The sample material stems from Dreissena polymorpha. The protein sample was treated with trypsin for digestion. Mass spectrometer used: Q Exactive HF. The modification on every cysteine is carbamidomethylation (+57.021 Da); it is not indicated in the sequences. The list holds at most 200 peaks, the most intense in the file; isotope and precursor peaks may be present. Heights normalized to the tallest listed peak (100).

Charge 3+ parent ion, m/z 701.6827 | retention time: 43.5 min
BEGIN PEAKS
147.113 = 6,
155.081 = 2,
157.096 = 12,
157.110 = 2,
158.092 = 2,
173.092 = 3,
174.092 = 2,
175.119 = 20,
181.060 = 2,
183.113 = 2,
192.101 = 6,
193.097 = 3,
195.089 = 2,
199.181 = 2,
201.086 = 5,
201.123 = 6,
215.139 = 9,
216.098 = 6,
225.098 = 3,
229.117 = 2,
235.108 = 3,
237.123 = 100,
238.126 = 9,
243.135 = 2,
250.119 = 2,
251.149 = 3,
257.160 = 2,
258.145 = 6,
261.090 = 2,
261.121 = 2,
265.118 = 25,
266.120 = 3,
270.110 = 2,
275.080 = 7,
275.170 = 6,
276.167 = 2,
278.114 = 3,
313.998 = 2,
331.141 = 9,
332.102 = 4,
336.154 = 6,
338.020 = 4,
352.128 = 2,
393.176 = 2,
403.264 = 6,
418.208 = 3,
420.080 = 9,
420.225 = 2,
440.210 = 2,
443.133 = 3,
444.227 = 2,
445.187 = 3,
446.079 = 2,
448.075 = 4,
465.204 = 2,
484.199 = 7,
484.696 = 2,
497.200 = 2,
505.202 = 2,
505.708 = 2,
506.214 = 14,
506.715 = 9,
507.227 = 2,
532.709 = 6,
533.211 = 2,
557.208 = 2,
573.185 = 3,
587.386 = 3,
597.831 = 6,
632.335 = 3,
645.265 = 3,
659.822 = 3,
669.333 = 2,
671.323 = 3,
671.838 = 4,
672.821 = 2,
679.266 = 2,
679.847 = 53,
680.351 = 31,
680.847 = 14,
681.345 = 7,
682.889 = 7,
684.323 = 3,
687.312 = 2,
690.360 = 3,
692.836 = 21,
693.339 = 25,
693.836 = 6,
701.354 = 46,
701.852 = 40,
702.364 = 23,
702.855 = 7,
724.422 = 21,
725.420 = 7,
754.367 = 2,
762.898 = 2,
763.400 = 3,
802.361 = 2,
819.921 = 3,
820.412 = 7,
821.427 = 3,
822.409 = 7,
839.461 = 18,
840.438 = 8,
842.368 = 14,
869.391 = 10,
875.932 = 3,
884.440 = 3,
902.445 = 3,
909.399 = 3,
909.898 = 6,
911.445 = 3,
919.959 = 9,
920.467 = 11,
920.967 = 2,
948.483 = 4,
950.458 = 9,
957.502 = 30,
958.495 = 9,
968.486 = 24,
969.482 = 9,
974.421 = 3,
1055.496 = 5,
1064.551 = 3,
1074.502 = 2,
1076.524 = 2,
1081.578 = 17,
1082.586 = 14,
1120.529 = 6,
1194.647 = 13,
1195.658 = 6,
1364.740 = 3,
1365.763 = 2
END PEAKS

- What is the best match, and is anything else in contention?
  1. TYAENCGLIIEN(deam)GRNHLK (0.95)

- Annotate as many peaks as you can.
  147.113 y1, 237.123 a2, 238.126 a2 isotope, 265.118 b2, 266.120 b2 isotope, 331.141 int. CGL, 332.102 int. NCG, 336.154 b3, 420.225 y7 2+, 444.227 int. CGLI, 445.187 int. NCGL, 465.204 b4, 597.831 y10 2+, 682.889 y12 2+, 724.422 y6, 725.420 y6 isotope, 762.898 y13 2+, 763.400 y13 2+ isotope, 819.921 y14 2+, 822.409 y7-NH3, 875.932 y15-NH3 2+, 884.440 y15 2+, 911.445 y16-NH3 2+, 919.959 y16 2+, 920.467 y16 2+ isotope, 920.967 y16 2+ 2nd isotope, 968.486 y8, 969.482 y8 isotope, 1064.551 y9-NH3, 1081.578 y9, 1082.586 y9 isotope, 1194.647 y10, 1195.658 y10 isotope, 1364.740 y12

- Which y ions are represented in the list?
  y1, y6, y7, y8, y9, y10, y12, y13, y14, y15 and y16.

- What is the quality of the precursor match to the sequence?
  The mass error is +2.3 ppm, as the calculated m/z is 701.6811.

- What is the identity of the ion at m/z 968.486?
  At m/z 968.486: y8, corresponding to the last 8 residues (ENGRNHLK), charge 1+.

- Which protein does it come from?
  Uncharacterized protein (DPMN_037781, A0A9D4ME16), residues 63 to 80.